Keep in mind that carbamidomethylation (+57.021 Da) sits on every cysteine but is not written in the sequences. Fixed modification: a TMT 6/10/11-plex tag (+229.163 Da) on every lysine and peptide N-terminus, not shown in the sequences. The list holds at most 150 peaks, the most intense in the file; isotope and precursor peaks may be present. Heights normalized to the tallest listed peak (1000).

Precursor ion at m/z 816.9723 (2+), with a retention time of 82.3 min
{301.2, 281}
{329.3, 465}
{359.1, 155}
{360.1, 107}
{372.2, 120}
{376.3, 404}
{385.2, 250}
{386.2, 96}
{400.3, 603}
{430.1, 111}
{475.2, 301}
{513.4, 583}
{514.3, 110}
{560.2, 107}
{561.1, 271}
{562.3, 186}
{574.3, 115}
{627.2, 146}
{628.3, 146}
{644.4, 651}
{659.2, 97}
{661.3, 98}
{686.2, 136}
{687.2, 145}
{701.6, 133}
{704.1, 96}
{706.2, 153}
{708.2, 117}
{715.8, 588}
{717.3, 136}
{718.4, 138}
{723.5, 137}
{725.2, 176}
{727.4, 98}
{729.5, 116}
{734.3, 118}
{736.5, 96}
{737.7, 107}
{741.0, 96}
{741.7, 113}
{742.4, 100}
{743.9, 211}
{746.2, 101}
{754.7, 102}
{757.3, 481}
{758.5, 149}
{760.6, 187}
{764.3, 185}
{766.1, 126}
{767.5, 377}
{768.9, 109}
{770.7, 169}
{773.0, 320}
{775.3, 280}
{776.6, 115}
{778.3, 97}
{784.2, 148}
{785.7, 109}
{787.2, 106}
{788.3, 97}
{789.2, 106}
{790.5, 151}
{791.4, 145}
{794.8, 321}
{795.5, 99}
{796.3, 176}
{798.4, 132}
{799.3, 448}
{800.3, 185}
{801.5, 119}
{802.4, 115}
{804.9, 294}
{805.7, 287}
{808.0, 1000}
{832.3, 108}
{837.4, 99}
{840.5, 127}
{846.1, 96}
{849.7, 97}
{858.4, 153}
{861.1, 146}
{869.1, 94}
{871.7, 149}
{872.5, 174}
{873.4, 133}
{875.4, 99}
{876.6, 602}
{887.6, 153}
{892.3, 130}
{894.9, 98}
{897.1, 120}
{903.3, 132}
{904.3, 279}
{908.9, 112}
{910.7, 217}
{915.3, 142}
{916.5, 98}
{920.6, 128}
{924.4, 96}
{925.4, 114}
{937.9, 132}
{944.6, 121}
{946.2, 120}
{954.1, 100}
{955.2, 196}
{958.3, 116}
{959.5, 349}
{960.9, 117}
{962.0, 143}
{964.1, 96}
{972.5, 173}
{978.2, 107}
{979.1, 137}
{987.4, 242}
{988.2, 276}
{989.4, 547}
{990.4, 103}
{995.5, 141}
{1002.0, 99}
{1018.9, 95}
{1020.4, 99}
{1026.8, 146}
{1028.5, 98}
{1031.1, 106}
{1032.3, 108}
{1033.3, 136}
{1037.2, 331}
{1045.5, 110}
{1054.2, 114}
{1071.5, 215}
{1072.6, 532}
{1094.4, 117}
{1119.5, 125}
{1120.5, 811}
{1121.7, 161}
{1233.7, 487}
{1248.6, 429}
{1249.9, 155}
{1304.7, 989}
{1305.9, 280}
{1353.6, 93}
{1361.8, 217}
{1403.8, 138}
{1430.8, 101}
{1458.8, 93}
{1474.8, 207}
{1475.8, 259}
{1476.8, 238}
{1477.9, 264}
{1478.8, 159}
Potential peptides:
- VAIMITNFELPR [almost certain]
Error: +1.7 ppm; Share of listed intensity explained: 31%; Cleavages seen: 9 of 11; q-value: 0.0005; Source protein: Anoctamin-6 (ANO6, Q4KMQ2); Observed mass: 1631.930 Da
Peak identities:
301.2  a1
329.3  b1
372.2  a2
385.2  y3
400.3  b2
513.4  b3
644.4  b4
661.3  y5
729.5  a5
757.3  b5
808.0  precursor-18(2+)
876.6  y7
972.5  b7
989.4  y8
990.4  y8 iso1
1120.5  y9
1233.7  y10
1248.6  b9
1304.7  y11
1305.9  y11 iso1
1361.8  b10
1458.8  b11

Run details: The biological material was derived from Homo sapiens. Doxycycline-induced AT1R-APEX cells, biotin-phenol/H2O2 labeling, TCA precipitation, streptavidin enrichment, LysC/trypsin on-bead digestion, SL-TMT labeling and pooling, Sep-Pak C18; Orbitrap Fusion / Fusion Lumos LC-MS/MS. Conditions of this sample: material: cells (streptavidin-enriched proximity-labeled proteins); genotype: doxycycline-inducible AT1R-APEX overexpression; extract: biotin-streptavidin enrichment; method: TMT multiplexed labeling, Orbitrap. The digesting enzyme was trypsin. Ions fragmented via CID. Fragment m/z values are accurate only to about 0.5.